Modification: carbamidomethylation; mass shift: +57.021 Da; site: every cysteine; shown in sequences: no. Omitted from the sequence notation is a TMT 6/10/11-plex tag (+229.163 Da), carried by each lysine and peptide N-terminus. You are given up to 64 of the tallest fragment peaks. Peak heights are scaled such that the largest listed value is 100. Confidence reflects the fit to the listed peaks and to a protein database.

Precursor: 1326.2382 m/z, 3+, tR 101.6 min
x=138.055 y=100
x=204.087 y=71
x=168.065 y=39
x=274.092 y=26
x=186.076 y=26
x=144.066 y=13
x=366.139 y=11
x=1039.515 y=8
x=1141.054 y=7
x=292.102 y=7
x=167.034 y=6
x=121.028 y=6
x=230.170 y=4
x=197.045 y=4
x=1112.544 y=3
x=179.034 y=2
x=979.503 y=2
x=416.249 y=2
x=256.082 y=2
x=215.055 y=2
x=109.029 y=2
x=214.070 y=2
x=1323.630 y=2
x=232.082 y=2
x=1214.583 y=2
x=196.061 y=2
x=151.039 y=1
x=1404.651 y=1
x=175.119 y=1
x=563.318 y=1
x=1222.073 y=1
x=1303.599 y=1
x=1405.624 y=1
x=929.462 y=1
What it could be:
1) WFTSGLASN(HexNAc5Hex4Fuc1NeuAc1)SSWFR isolated at M+1: highly likely, 90%
Modifications: an N-glycan of composition HexNAc5Hex4Fuc1NeuAc1 on N9
Molecular formula: C166[13C]4H256N27[15N]O80
Monoisotopic mass: 3974.6929 Da
Share of listed intensity explained: 89%
Precursor neutral mass: 3975.693 Da (M+1 peak)
Peak annotations:
m/z 175.119: y1
m/z 416.249: b1
m/z 563.318: b2
m/z 138.055: ox HexNAc fragment
m/z 144.066: ox HexNAc fragment
m/z 168.065: ox HexNAc-2H2O
m/z 186.076: ox HexNAc-H2O
m/z 204.087: ox HexNAc
m/z 274.092: ox NeuAc-H2O
m/z 292.102: ox NeuAc
m/z 366.139: ox HexHexNAc
m/z 1039.515: Y1(2+)
m/z 1112.544: Y1+Fuc(2+)
m/z 1141.054: Y2(2+)
m/z 1222.073: Y3(2+)
m/z 230.170: intact tag

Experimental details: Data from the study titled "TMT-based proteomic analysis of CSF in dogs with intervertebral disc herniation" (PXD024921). The biological material was derived from Canis lupus familiaris. Proteins were cut into peptides with trypsin. Source instrument: Q Exactive Plus.